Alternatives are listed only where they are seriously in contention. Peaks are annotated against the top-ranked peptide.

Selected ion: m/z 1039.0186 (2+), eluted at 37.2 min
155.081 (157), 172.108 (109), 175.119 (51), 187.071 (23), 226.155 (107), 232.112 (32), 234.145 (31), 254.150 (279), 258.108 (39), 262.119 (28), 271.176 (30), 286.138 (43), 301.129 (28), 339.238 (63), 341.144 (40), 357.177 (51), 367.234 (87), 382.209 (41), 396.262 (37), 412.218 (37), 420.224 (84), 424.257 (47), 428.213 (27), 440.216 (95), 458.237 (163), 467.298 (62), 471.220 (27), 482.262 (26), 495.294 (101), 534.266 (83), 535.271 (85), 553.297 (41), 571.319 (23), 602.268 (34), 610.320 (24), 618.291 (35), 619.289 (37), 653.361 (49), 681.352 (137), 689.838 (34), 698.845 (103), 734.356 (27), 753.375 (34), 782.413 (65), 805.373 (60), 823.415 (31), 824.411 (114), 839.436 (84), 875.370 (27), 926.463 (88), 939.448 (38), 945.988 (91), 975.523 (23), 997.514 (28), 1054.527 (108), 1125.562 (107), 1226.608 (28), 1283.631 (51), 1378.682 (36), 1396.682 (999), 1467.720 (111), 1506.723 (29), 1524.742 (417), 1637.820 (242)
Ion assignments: 155.081 internal PG | 175.119 y1 | 187.071 b2 | 254.150 internal PGV | 341.144 b4 | 367.234 internal PGVL | 412.218 a5 | 424.257 internal PGVLG | 440.216 b5 | 458.237 y4 | 471.220 internal P(ox)GTAGA | 495.294 internal PGVLGA | 553.297 b6 | 571.319 y5 | 610.320 b7 | 653.361 a8 | 681.352 b8 | 689.838 y16-18^2 | 698.845 y16^2 | 734.356 y17^2 | 782.413 y8 | 839.436 y9 | 926.463 y10 | 945.988 y22^2 | 997.514 y11 | 1054.527 y12 | 1125.562 y13 | 1226.608 y14 | 1283.631 y15 | 1378.682 y16-18 | 1396.682 y16 | 1467.720 y17 | 1506.723 b19 | 1524.742 y18 | 1637.820 y19
Likeliest peptide: GEPGVLGAP(ox)GTAGASGPGGLPGER
Certainty: high
Mods: oxidation on P9; Mass error: -0.5 ppm; Matched intensity: 74%; Bonds covered: 17 of 23; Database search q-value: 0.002; Organism: Canis lupus; Observed mass: 2076.023 Da; Residues whose order the peaks leave open: G1-E2, P3-G4, P17-G19, P21-E23

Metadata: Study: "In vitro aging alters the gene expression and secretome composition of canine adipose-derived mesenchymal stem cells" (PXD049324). organism=Canis lupus familiaris. Peptides were produced with trypsin as the protease. Mass spectrometer: Q Exactive Plus.